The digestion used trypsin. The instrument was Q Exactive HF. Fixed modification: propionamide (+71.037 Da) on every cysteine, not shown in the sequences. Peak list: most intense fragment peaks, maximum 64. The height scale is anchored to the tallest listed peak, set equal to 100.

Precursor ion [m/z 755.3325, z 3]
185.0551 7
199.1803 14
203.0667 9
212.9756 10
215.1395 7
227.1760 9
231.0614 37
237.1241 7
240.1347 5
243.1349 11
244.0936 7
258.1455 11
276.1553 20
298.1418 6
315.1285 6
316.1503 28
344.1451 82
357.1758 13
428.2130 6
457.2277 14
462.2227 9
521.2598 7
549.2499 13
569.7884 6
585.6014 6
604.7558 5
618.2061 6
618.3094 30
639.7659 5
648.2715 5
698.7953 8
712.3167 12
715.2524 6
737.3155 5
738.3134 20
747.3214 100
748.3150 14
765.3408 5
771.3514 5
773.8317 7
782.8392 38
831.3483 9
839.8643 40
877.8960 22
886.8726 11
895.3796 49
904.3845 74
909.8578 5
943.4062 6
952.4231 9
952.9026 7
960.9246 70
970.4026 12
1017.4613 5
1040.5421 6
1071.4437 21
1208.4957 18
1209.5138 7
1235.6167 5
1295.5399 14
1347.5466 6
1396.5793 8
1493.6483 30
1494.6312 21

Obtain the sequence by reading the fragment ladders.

The precursor, m/z 755.3325 with charge state 3+, has neutral mass 2262.976 Da.

y-ion ladder, read starting at the C-terminus, from H2O plus a proton (19.018):
y2 276.1553: +257.1375 = maybe E + K, or R + T; order not shown
y 462.2227: +186.0674 = maybe W, or A + D, or E + G; order not shown
y 549.2499: +87.0272 = S
y 712.3167: +163.0668 = Y
y 970.4026: +258.0859 = a mass that would fit E + E
y 1071.4437: +101.0411 = T
y 1208.4957: +137.0520 = H
y 1295.5399: +87.0442 = S
y 1396.5793: +101.0394 = T
y 1493.6483: +97.0690 = P
Whole peptide (MH+) minus the last y ion: 770.33 = a gap that this step does not resolve

b ladder from the N-terminus, baseline proton = 1.007:
b2 231.0614: +230.0541 = a mass that would fit D + D
b3 344.1451: +113.0837 = L/I
b4 457.2277: +113.0826 = L/I
b 771.3514: +314.1237 = maybe Q + W; order not shown

These singly charged ions give only part of the sequence: [230.0541 Da]LL[314.1237 Da]PTSHT[258.0859 Da]YS[186.0674 Da][257.1375 Da]. Each L may be isoleucine.

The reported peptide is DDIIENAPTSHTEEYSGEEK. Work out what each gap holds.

- DD: calculated 230.054, observed 230.0541
- ENA: calculated 314.123, observed 314.1237
- EE: calculated 258.085, observed 258.0859
- GE: calculated 186.064, observed 186.0674
- EK: calculated 257.138, observed 257.1375
Its calculated mass is 2262.976 Da, and the precursor gives 2262.976.

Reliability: 99%
Fragment matches: 276.1553 -> y2, 462.2227 -> y4, 549.2499 -> y5, 712.3167 -> y6, 970.4026 -> y8, 1071.4437 -> y9, 1208.4957 -> y10, 604.7558 -> y10++, 1295.5399 -> y11, 648.2715 -> y11++, 1396.5793 -> y12, 698.7953 -> y12++, 1493.6483 -> y13, 747.3214 -> y13++, 782.8392 -> y14++, 839.8643 -> y15++, 904.3845 -> y16++, 960.9246 -> y17++, 1017.4613 -> y18++, 231.0614 -> b2, 344.1451 -> b3, 457.2277 -> b4, 771.3514 -> b7, 258.1455 -> y2-H2O, 639.7659 -> y11-NH3++, 738.3134 -> y13-H2O++, 773.8317 -> y14-H2O++, 831.3483 -> y15-NH3++, 895.3796 -> y16-H2O++, 952.4231 -> b9-NH3, 203.0667 -> a2, 316.1503 -> a3, 199.1803 -> internal II-CO, 215.1395 -> internal IE-CO, 227.1760 -> internal II, 243.1349 -> internal IE, 244.0936 -> internal EN, 315.1285 -> internal ENA, 357.1758 -> internal IEN, 428.2130 -> internal IENA